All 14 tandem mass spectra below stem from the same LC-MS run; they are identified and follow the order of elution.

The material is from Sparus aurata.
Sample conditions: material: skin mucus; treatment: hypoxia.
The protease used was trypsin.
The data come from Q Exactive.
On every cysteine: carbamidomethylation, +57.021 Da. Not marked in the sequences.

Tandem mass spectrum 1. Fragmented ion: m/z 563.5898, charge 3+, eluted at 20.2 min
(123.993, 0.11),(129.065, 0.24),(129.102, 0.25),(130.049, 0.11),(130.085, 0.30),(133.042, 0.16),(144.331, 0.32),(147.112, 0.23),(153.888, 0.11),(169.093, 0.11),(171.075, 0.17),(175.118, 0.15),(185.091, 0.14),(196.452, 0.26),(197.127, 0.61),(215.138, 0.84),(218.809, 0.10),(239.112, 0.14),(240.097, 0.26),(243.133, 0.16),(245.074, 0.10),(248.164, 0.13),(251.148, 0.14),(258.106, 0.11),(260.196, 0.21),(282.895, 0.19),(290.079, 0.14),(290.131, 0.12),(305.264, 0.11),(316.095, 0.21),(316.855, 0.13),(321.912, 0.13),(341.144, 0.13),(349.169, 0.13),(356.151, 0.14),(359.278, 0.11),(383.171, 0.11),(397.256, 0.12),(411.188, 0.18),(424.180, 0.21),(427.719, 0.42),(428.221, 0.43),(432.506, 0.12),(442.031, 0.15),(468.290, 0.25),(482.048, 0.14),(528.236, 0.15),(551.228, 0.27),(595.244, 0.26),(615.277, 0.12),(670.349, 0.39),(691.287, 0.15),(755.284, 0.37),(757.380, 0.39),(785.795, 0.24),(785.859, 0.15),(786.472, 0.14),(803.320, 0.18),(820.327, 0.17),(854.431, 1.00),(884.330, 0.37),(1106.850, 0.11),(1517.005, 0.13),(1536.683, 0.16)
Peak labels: 147.11 is y1; 260.20 is y2; 397.26 is y3; 468.29 is y4; 670.35 is y6; 757.38 is y7; 854.43 is y8; 427.72 is y8²⁺; 129.10 is y1-H2O; 130.09 is y1-NH3; 239.11 is b2-H2O; 240.10 is b2-NH3; 341.14 is b3-NH3; 528.24 is b5-H2O; 290.13 is internal TTS; 595.24 is internal PSSDAH; 133.04 is C(cam) immonium; 428.22 is y8²⁺+i
Call: QQTTSCEPSSDAHIK
Reliability: high, 99%
Probably mixed in: ELEGM[+15.9949]SDSDK, 2+, precursor 563.73. Ions: 243.13 is b2; 349.17 is y3; 551.23 is y5; 755.28 is y7; 884.33 is y8

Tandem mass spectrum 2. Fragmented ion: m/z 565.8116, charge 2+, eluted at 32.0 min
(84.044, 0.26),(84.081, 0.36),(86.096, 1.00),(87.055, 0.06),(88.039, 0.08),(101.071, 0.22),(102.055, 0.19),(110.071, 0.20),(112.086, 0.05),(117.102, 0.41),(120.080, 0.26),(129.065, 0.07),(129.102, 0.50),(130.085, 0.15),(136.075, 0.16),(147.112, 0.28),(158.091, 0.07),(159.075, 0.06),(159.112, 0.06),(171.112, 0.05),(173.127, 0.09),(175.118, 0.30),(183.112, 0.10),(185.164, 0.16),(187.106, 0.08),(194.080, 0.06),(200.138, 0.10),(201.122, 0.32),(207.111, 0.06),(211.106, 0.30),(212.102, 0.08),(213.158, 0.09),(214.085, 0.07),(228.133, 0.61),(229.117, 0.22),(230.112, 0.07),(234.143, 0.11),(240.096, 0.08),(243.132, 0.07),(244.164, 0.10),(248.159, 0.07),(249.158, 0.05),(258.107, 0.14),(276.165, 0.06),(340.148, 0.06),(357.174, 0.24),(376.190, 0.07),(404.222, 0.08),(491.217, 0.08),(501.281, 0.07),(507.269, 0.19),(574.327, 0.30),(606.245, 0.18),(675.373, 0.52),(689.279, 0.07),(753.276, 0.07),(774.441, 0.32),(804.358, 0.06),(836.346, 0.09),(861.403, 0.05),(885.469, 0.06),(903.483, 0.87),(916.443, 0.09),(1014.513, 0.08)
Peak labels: 175.12 is y1; 276.17 is y2; 404.22 is y3; 574.33 is y5; 675.37 is y6; 774.44 is y7; 903.48 is y8; 228.13 is b2; 357.17 is b3; 158.09 is y1-NH3; 885.47 is y8-H2O; 1014.51 is y9-NH3; 507.27 is y9-H2O²⁺; 211.11 is b2-NH3; 340.15 is b3-NH3; 200.14 is a2; 159.08 is internal TG; 171.11 is internal GL; 173.13 is internal VT-CO; 183.11 is internal VT-H2O; 201.12 is internal VT; 212.10 is internal QT-H2O; 230.11 is internal QT; 240.10 is internal QE-H2O; 258.11 is internal QE; 84.04 is E-H2O immonium; 86.10 is L/I immonium; 101.07 is Q immonium; 102.06 is E immonium; 112.09 is R-NH3 immonium
Call: VQEVTGLQTR
Reliability: high, 99%
Probably mixed in: VEFM[+15.9949]DDSNR, 2+, precursor 564.73. Ions: 229.12 is b2; 376.19 is y3; 491.22 is y4; 606.25 is y5; 753.28 is y6

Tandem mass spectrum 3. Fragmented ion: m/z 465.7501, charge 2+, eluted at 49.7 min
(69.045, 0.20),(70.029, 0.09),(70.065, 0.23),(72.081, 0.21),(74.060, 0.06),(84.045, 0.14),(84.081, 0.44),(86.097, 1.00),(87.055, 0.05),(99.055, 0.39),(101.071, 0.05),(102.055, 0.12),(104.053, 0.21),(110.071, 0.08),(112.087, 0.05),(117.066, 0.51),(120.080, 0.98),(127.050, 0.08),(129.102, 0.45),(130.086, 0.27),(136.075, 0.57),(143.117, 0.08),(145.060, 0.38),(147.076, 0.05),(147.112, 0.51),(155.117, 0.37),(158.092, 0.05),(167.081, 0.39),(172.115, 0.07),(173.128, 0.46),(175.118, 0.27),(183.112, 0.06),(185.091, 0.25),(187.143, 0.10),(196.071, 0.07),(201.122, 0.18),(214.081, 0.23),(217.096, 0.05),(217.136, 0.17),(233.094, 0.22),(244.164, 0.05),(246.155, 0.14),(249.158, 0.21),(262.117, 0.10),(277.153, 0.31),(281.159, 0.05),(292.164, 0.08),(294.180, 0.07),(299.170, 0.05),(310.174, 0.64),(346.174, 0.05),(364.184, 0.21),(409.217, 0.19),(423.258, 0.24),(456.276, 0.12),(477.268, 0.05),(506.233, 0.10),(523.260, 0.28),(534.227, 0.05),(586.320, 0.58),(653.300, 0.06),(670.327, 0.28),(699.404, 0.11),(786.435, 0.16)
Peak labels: 147.11 is y1; 310.17 is y2; 423.26 is y3; 586.32 is y4; 699.40 is y5; 786.44 is y6; 145.06 is b2; 129.10 is y1-H2O; 130.09 is y1-NH3; 292.16 is y2-H2O; 127.05 is b2-H2O; 214.08 is b3-H2O; 117.07 is a2; 346.17 is internal SIY-H2O; 364.18 is internal SIY; 477.27 is internal SIYL; 84.08 is K-NH3 immonium; 86.10 is L/I immonium; 136.08 is Y immonium
Call: GSSIYLYK
Reliability: high, 99%

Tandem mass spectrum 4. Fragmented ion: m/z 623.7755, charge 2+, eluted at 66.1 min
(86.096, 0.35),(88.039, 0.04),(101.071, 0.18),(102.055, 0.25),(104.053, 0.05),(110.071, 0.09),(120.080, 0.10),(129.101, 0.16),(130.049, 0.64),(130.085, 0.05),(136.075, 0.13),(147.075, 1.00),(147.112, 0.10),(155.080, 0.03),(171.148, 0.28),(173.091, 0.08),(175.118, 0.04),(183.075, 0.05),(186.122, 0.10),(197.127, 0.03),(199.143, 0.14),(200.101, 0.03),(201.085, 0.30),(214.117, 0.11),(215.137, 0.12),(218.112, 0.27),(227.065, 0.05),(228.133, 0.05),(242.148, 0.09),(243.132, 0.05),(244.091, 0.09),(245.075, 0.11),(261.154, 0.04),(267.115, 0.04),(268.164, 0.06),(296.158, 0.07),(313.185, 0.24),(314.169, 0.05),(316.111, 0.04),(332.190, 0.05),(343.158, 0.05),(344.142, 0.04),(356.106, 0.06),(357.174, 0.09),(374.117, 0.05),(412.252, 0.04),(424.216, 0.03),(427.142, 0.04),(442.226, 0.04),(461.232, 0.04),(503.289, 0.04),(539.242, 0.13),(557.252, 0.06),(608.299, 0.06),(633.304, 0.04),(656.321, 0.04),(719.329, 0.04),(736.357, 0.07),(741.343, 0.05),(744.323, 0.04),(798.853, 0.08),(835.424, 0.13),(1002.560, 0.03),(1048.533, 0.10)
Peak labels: 147.08 is y1; 218.11 is y2; 201.09 is b2; 314.17 is b3; 442.23 is b4; 557.25 is b5; 656.32 is b6; 130.05 is y1-NH3; 200.10 is y2-H2O; 183.08 is b2-H2O; 296.16 is b3-H2O; 424.22 is b4-H2O; 539.24 is b5-H2O; 102.06 is a1; 173.09 is a2; 227.07 is internal ED-H2O; 242.15 is internal LQ; 244.09 is internal QD; 245.08 is internal ED; 313.19 is internal ALQ; 316.11 is internal DEA; 343.16 is internal QDV; 344.14 is internal DVE; 356.11 is internal EDE-H2O; 357.17 is internal LQD; 374.12 is internal EDE; 86.10 is L/I immonium; 88.04 is D immonium; 101.07 is Q immonium
Call: EALQDVEDEAQ
Reliability: high, 99%

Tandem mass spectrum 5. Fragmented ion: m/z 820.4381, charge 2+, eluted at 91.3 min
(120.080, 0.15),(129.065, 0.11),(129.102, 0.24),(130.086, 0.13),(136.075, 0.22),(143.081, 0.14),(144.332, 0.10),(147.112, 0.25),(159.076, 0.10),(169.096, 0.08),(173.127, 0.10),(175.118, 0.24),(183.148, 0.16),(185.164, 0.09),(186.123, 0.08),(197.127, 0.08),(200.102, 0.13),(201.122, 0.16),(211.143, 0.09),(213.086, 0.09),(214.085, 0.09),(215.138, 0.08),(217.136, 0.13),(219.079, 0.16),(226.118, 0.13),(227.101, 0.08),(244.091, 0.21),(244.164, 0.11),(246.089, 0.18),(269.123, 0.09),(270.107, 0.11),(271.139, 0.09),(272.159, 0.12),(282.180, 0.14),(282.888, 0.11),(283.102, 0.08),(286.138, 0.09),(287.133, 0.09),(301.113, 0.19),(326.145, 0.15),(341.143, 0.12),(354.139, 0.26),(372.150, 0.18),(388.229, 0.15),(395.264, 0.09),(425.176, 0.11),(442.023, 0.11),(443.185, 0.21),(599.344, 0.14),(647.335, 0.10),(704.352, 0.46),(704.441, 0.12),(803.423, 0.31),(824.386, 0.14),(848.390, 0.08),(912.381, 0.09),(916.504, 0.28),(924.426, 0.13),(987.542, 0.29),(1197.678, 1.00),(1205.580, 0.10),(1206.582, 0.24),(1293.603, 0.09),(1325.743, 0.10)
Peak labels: 147.11 is y1; 647.34 is y7; 704.35 is y8; 803.42 is y9; 916.50 is y10; 987.54 is y11; 1197.68 is y13; 599.34 is y13²⁺; 1325.74 is y15; 244.09 is b3; 372.15 is b5; 443.19 is b6; 129.10 is y1-H2O; 130.09 is y1-NH3; 354.14 is b5-H2O; 425.18 is b6-H2O; 129.07 is internal AG; 143.08 is internal AA; 169.10 is internal AP; 183.15 is internal PL-CO; 200.10 is internal AAG; 211.14 is internal PL; 226.12 is internal GAP; 271.14 is internal AAGA; 282.18 is internal APL; 286.14 is internal EGV; 395.26 is internal PLAL
Call: GDAAGAPLALVGSGAEGVK
Reliability: high, 99%

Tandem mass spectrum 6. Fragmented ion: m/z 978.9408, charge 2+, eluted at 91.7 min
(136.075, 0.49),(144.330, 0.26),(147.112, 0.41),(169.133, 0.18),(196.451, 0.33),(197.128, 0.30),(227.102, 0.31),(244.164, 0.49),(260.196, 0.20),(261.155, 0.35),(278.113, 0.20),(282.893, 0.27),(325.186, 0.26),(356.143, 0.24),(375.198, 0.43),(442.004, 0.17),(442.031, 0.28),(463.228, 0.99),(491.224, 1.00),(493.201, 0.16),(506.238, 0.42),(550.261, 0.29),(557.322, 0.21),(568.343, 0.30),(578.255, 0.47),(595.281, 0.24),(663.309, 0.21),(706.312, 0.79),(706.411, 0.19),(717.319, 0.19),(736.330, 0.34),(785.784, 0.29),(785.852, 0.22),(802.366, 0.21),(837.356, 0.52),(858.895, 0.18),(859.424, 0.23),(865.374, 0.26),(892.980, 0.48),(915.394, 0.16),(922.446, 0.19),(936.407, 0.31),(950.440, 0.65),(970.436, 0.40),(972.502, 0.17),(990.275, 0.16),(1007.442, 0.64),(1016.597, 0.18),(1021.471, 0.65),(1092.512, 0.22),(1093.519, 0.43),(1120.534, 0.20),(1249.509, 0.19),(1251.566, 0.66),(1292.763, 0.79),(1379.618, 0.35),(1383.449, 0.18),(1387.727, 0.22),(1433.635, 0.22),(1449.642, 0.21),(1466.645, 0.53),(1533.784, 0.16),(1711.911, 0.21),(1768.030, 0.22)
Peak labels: 147.11 is y1; 261.16 is y2; 375.20 is y3; 506.24 is y4; 736.33 is y6; 865.37 is y7; 936.41 is y8; 1007.44 is y9; 1120.53 is y10; 1251.57 is y11; 1379.62 is y12; 1466.65 is y13; 802.37 is y14²⁺; 858.90 is y15²⁺; 491.22 is b4; 578.26 is b5; 706.31 is b6; 837.36 is b7; 950.44 is b8; 1021.47 is b9; 1092.51 is b10; 1449.64 is y13-NH3; 1433.64 is b13-H2O; 717.32 is b13-H2O²⁺; 463.23 is a4; 550.26 is a5; 922.45 is a8; 970.44 is precursor-NH3²⁺
Call: [-17.0265]-QELHSQMLAAETEMNNK
Reliability: high, 99%

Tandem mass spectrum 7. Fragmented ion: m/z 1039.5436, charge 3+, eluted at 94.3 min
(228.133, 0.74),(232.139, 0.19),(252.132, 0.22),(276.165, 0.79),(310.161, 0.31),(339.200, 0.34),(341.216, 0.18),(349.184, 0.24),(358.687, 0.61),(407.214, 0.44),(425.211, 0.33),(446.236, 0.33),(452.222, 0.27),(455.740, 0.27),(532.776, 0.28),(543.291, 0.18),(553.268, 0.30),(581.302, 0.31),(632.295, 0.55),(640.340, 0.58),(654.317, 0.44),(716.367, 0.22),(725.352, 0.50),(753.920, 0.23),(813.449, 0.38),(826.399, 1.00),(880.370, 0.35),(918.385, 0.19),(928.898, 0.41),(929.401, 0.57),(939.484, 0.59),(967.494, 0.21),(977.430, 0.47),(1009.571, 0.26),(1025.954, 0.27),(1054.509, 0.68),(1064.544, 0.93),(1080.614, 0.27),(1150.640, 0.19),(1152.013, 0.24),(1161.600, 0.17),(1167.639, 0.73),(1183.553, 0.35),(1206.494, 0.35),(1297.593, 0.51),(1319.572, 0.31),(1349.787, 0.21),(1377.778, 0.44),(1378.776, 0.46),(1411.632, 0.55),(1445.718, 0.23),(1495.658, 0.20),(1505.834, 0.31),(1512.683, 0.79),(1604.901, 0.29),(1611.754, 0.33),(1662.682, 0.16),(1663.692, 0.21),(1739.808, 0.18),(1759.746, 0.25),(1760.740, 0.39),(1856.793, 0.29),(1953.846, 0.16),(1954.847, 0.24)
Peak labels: 232.14 is y2; 452.22 is y4; 553.27 is y5; 654.32 is y6; 725.35 is y7; 826.40 is y8; 939.48 is y9; 1054.51 is y10; 1183.55 is y11; 1297.59 is y12; 1411.63 is y13; 1512.68 is y14; 1611.75 is y15; 1739.81 is y16; 228.13 is b2; 341.22 is b3; 813.45 is b7; 1009.57 is b9; 1080.61 is b10; 1167.64 is b11; 1377.78 is b13; 1505.83 is b14; 1604.90 is b15; 1495.66 is y14-NH3; 1349.79 is a13; 339.20 is internal PIQ; 1378.78 is b13+i
Call: VQLTQSRPVASPIQVTNNEDITATTGYGR
Reliability: fairly high, 90%
Probably mixed in: APAGGAPPPPPPGPPPPPMDLGGSSGGGDSGPDTR, 3+, precursor 1038.82. Ions: 276.17 is y2; 425.21 is b6; 632.30 is y6; 716.37 is b9; 918.39 is y10; 1064.54 is b13; 1161.60 is b14; 1206.49 is y14; 1319.57 is y15; 1662.68 is y18; 1759.75 is y19; 1856.79 is y20; 1953.85 is y21

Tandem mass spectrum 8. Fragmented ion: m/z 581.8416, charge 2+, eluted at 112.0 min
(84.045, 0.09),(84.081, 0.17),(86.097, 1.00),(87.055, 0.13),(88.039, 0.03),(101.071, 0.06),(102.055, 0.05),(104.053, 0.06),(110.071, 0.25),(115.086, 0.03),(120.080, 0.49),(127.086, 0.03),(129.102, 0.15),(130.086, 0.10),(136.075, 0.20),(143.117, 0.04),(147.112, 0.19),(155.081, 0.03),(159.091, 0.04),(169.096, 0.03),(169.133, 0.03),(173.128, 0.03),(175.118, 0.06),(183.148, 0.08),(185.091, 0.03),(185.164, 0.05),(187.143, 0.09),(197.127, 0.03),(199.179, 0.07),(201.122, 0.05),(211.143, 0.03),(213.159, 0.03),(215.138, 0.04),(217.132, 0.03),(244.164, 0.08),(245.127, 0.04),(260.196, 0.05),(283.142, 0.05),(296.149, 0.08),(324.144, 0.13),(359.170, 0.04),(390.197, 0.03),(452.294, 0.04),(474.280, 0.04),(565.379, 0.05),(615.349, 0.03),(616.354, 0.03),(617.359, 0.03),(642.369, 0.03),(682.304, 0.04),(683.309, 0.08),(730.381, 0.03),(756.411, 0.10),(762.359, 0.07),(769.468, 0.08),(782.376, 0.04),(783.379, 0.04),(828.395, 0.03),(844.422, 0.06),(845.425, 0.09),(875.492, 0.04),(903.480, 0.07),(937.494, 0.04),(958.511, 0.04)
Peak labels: 147.11 is y1; 260.20 is y2; 474.28 is b4; 642.37 is b6; 756.41 is b7; 903.48 is b8; 129.10 is y1-H2O; 130.09 is y1-NH3; 84.08 is K-NH3 immonium; 86.10 is L/I immonium; 87.06 is N immonium; 120.08 is F immonium
Call: RGIFPANFIK
Reliability: high, 98%

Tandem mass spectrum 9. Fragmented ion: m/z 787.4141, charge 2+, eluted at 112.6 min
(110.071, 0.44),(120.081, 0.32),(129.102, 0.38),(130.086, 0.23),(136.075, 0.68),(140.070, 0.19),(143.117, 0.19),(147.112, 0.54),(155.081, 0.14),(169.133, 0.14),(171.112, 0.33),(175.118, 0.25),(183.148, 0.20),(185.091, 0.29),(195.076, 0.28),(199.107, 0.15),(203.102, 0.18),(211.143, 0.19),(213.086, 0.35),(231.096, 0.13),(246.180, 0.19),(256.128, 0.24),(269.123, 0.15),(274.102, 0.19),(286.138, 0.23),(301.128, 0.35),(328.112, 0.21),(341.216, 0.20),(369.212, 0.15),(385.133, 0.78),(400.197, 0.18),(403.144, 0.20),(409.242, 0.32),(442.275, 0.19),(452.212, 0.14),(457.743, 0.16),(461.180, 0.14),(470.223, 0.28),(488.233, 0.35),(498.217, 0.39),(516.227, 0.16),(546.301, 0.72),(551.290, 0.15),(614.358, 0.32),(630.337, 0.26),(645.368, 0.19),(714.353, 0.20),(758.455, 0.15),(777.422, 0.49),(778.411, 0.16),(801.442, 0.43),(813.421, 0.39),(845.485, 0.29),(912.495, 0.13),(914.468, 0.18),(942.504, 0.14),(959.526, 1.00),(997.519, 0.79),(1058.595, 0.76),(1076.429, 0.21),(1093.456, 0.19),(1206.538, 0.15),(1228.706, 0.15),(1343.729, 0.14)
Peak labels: 147.11 is y1; 246.18 is y2; 409.24 is y3; 546.30 is y4; 645.37 is y5; 758.46 is y6; 845.49 is y7; 959.53 is y8; 1058.60 is y9; 1228.71 is y11; 1343.73 is y12; 231.10 is b2; 403.14 is b4; 516.23 is b5; 714.35 is b13²⁺; 129.10 is y1-H2O; 130.09 is y1-NH3; 942.50 is y8-NH3; 213.09 is b2-H2O; 328.11 is b3-H2O; 385.13 is b4-H2O; 498.22 is b5-H2O; 203.10 is a2; 488.23 is a5; 778.41 is precursor-H2O²⁺; 143.12 is internal GL-CO; 171.11 is internal GL; 274.10 is internal TDG; 286.14 is internal DGL; 301.13 is internal HY; 400.20 is internal VHY; 110.07 is H immonium; 136.08 is Y immonium
Call: ETDGLVNSLVHYVK
Reliability: high, 99%
Probably mixed in: TGPLIQEMWDQEK, 2+, precursor 787.88. Ions: 256.13 is b3; 369.21 is b4; 1093.46 is y8; 1206.54 is y9

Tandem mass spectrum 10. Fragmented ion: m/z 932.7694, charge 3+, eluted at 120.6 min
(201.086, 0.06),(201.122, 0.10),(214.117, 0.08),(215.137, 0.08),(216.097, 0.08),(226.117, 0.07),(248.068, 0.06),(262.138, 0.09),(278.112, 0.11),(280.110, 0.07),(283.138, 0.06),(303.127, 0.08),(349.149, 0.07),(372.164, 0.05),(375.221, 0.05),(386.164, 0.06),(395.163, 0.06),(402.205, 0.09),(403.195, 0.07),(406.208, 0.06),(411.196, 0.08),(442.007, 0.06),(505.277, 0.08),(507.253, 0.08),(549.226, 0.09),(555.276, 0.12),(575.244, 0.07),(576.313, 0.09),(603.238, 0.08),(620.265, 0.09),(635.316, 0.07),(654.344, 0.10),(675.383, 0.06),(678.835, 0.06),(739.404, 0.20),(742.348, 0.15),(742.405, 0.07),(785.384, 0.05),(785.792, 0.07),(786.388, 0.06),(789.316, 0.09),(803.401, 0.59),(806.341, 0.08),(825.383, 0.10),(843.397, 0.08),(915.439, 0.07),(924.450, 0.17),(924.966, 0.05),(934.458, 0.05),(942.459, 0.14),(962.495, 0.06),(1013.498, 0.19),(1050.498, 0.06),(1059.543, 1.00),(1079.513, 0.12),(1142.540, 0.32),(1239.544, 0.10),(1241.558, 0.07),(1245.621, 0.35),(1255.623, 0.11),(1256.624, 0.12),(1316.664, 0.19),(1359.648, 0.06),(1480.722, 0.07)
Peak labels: 635.32 is y5; 803.40 is y7; 402.21 is y7²⁺; 1079.51 is y9; 1239.54 is y10; 372.16 is b3; 742.35 is b6; 843.40 is b7; 942.46 is b8; 1013.50 is b9; 507.25 is b9²⁺; 1142.54 is b10; 1255.62 is b11; 678.84 is b12²⁺; 739.40 is y7-CH4SO; 825.38 is b7-H2O; 924.45 is b8-H2O; 283.14 is internal PAN; 303.13 is internal TNS; 395.16 is internal HEQ; 411.20 is internal PANQ; 1256.62 is b11+i
Call: AYHEQLTVAEITNSCFEPANQM[+15.9949]VK
Reliability: high, 99%

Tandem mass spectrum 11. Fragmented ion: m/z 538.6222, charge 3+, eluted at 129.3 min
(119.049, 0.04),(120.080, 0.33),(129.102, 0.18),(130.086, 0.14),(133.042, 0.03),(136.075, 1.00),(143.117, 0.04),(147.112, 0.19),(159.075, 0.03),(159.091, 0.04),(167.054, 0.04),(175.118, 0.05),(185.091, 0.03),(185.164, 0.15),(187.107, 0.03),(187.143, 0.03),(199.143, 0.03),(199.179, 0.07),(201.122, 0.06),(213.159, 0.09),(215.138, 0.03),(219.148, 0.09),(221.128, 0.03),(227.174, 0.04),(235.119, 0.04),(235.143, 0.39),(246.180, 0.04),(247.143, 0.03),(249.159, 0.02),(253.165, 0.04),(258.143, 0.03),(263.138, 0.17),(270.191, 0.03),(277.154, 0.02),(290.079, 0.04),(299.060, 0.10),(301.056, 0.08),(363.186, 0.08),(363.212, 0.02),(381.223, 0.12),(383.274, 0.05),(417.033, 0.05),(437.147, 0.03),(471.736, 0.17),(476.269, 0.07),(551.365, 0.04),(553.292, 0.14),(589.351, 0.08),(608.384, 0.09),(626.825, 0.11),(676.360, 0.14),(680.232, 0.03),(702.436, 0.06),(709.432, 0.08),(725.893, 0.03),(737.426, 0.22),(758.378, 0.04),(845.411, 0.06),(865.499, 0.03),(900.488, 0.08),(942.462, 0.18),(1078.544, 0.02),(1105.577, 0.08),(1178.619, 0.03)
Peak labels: 147.11 is y1; 246.18 is y2; 1105.58 is y9; 553.29 is y9²⁺; 626.83 is y10²⁺; 676.36 is y11²⁺; 725.89 is y12²⁺; 263.14 is b2; 129.10 is y1-H2O; 130.09 is y1-NH3; 235.14 is a2; 199.14 is internal VV; 219.15 is internal VF-CO; 247.14 is internal VF; 437.15 is internal EFC; 120.08 is F immonium; 133.04 is C(cam) immonium; 136.08 is Y immonium
Call: YVVFPLRGEFCVK
Reliability: high, 99%
Probably mixed in: LRLPAGEYVIVPSTFEPHK, 4+, precursor 539.05. Ions: 270.19 is b2; 381.22 is y3; 383.27 is b3; 551.37 is b5; 608.38 is b6; 737.43 is b7; 758.38 is y6; 845.41 is y7; 900.49 is b8; 942.46 is y8

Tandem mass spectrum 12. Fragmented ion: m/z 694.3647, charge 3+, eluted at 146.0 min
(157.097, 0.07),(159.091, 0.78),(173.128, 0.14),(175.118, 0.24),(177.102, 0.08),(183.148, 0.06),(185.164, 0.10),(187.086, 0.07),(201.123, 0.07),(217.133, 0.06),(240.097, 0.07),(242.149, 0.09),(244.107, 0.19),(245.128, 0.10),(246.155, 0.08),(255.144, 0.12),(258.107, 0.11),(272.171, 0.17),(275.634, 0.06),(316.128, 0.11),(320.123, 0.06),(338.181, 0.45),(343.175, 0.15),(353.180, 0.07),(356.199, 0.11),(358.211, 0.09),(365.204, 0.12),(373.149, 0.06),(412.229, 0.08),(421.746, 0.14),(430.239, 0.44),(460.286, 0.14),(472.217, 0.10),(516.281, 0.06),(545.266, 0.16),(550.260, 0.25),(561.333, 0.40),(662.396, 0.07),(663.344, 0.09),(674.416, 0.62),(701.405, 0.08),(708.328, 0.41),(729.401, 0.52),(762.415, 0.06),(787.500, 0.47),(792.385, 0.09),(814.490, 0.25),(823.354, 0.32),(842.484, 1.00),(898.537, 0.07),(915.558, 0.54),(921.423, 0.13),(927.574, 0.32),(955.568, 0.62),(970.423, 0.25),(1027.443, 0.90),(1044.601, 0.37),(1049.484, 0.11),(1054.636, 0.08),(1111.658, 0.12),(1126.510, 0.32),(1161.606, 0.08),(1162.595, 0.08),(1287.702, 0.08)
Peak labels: 175.12 is y1; 272.17 is y2; 430.24 is y4; 545.27 is y5; 708.33 is y6; 823.35 is y7; 970.42 is y8; 1027.44 is y9; 1126.51 is y10; 729.40 is b7; 365.20 is b7²⁺; 842.48 is b8; 421.75 is b8²⁺; 955.57 is b9; 1054.64 is b10; 1111.66 is b11; 255.14 is y2-NH3; 412.23 is y4-H2O; 701.41 is a7; 814.49 is a8; 927.57 is a9; 157.10 is internal VG; 173.13 is internal IS-CO; 201.12 is internal IS; 217.13 is internal PF-CO; 245.13 is internal PF; 320.12 is internal GFD
Call: RPFGISALIVGFDYDGTPR
Reliability: high, 99%

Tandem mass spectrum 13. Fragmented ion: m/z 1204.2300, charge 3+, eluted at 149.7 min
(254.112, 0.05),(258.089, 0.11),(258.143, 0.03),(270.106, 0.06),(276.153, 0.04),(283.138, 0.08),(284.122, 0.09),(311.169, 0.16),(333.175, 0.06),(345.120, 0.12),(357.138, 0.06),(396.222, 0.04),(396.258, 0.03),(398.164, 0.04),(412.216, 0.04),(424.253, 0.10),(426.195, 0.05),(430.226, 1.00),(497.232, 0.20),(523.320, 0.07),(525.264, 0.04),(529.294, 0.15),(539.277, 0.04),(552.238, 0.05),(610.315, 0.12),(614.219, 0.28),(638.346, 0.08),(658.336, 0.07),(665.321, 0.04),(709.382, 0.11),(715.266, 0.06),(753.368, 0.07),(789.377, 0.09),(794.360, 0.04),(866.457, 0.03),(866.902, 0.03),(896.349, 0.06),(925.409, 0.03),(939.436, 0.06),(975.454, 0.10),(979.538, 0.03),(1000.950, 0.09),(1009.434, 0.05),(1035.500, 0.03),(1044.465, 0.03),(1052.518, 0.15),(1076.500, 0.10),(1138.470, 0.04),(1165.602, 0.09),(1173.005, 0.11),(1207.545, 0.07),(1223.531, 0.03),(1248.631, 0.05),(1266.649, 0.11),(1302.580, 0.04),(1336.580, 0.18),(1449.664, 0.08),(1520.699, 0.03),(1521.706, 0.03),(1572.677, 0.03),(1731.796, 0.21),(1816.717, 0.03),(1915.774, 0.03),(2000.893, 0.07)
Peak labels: 276.15 is y2; 333.18 is y3; 430.23 is y4; 529.29 is y5; 658.34 is y6; 789.38 is y7; 975.45 is y8; 1076.50 is y9; 1207.55 is y10; 1336.58 is y11; 1449.66 is y12; 1520.70 is y13; 1731.80 is y15; 2000.89 is y18; 1000.95 is y18²⁺; 1044.47 is y19²⁺; 1173.01 is y21²⁺; 1223.53 is y22²⁺; 284.12 is b3; 398.16 is b4; 497.23 is b5; 610.32 is b6; 709.38 is b7; 939.44 is b9; 1052.52 is b10; 1165.60 is b11; 1266.65 is b12; 258.14 is y2-H2O; 412.22 is y4-H2O; 1035.50 is b10-NH3; 1248.63 is b12-H2O; 258.09 is internal PC; 270.11 is internal PGD; 283.14 is internal PNA; 311.17 is internal PNV; 345.12 is internal PCS; 357.14 is internal SPGD; 396.22 is internal PNAI; 424.25 is internal PNVI; 426.20 is internal DPNV; 523.32 is internal PNVIV; 525.26 is internal PNAIE; 552.24 is internal PGDPNA; 614.22 is internal PCSPGD; 638.35 is internal PNVIVD; 1521.71 is y13+i
Call: ADPNVIVDDLLTPCSPGDPNAIEMTWMEVPGEK
Reliability: high, 99%

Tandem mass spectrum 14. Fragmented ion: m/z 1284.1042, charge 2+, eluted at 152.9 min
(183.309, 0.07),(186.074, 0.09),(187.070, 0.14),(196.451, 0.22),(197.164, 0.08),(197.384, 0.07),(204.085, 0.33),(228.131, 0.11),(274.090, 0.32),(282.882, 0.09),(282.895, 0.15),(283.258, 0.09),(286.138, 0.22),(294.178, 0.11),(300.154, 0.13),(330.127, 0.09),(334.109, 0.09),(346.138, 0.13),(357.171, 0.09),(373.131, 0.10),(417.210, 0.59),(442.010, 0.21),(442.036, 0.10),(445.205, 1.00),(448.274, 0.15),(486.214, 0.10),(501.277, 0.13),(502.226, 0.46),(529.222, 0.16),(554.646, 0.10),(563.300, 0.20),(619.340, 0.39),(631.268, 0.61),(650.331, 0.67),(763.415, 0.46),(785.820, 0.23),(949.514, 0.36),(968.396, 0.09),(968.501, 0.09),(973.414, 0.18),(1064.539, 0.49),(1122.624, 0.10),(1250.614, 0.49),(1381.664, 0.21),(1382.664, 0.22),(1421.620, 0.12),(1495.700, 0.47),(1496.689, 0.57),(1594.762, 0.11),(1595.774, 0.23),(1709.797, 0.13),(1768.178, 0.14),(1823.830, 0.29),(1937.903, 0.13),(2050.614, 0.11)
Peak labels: 448.27 is y4; 563.30 is y5; 650.33 is y6; 763.42 is y7; 949.51 is y9; 1064.54 is y10; 1250.61 is y11; 1381.66 is y12; 1495.70 is y13; 1594.76 is y14; 1709.80 is y15; 1823.83 is y16; 346.14 is b3; 445.21 is b4; 502.23 is b5; 631.27 is b6; 973.41 is b9; 417.21 is a4; 187.07 is internal GE; 228.13 is internal IN; 286.14 is internal VGE; 300.15 is internal GEI; 357.17 is internal EIN; 1382.66 is y12+i
Call: [-17.0265]-QSFVGEINDVNMWDSVLSDSTIK
Reliability: high, 99%